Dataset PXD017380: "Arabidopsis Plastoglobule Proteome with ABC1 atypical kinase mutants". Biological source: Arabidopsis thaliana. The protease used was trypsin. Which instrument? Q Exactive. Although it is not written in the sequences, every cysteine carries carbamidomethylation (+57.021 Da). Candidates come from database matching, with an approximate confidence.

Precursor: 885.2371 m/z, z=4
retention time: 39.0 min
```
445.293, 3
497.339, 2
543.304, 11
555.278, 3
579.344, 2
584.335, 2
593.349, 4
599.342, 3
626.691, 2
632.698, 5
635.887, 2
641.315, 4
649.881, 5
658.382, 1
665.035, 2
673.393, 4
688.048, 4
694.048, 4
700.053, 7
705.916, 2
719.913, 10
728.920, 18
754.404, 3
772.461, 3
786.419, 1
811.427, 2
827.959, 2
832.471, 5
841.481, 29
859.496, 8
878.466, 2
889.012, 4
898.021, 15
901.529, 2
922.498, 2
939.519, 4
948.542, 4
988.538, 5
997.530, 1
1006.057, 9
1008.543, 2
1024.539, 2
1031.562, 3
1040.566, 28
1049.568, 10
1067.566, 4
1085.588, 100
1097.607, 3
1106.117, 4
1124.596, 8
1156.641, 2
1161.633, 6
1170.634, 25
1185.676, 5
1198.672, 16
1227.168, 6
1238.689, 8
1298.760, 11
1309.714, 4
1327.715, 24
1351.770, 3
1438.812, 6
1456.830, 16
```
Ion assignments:
ion	m/z
y6	673.39
y7	772.46
y8	859.50
y9	988.54
y10	1085.59
y10^2+	543.30
y11	1198.67
y12	1327.72
b7	901.53
b10	1185.68
b10^2+	593.35
b11	1298.76
b11^2+	649.88
b13	1456.83
b13^2+	728.92
b15^2+	841.48
b16^2+	898.02
b17^2+	948.54
b17^3+	632.70
b18^2+	1006.06
b19^2+	1049.57
b19^3+	700.05
b20^2+	1106.12
b21^2+	1170.63
b22^2+	1227.17
y10-H2O	1067.57
y12-H2O	1309.71
b10-H2O^2+	584.34
b13-H2O	1438.81
b13-H2O^2+	719.91
b15-H2O^2+	832.47
b16-H2O^2+	889.01
b18-NH3^2+	997.53
b19-H2O^2+	1040.57
b20-NH3^2+	1097.61
b21-H2O^2+	1161.63
internal PQLTD	555.28
internal PESVEV	641.32
Suggested sequence: RVQIKFEQGVIGTPQLTDSIEIPESVEVLGQK [99%]
Elemental formula: C157H261N41O51 | Calculated mass: 3536.9090 Da | Backbone bonds with an ion: 16 of 31 | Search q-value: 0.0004 | Stretches of unproven order: R1-E7, Q8-V10, G12-T13, P14-Q15, E27-K32